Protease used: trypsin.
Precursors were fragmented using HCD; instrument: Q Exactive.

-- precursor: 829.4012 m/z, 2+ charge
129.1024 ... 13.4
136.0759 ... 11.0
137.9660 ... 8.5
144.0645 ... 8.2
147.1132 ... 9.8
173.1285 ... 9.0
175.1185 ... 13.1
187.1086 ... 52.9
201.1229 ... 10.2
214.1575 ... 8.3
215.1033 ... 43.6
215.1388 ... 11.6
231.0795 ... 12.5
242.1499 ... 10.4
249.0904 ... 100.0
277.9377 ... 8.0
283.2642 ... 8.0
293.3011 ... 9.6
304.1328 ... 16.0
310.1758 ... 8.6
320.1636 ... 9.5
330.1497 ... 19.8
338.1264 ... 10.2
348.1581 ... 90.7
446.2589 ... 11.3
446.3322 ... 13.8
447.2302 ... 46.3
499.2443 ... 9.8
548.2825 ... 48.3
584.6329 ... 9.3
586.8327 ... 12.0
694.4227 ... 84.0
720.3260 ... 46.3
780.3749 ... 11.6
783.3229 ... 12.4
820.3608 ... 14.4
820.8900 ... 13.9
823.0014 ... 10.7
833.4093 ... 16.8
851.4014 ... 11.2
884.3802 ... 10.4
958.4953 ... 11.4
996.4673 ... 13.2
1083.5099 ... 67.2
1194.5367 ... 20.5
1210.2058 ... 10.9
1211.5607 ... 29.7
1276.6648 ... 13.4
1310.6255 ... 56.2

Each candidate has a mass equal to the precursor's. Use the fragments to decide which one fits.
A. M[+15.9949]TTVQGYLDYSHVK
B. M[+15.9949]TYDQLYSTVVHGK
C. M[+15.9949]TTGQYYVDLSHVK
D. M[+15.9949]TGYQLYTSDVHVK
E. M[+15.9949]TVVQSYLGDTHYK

E - M[+15.9949]TVVQSYLGDTHYK.

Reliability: almost certain
Peaks accounted for: 129.1024 is y1-H2O+ | 136.0759 is Imm-Y | 147.1132 is y1+ | 173.1285 is internal-TV-CO | 201.1229 is internal-TV | 231.0795 is b2-H2O+ | 249.0904 is b2+ | 310.1758 is y2+ | 320.1636 is a3+ | 330.1497 is b3-H2O+ | 348.1581 is b3+ | 447.2302 is b4+ | 548.2825 is y4+ | 720.3260 is y6+ | 820.8900 is prec-NH3++ | 833.4093 is y7+ | 996.4673 is y8+ | 1083.5099 is y9+ | 1194.5367 is b11-NH3+ | 1211.5607 is b11+ | 1310.6255 is y11+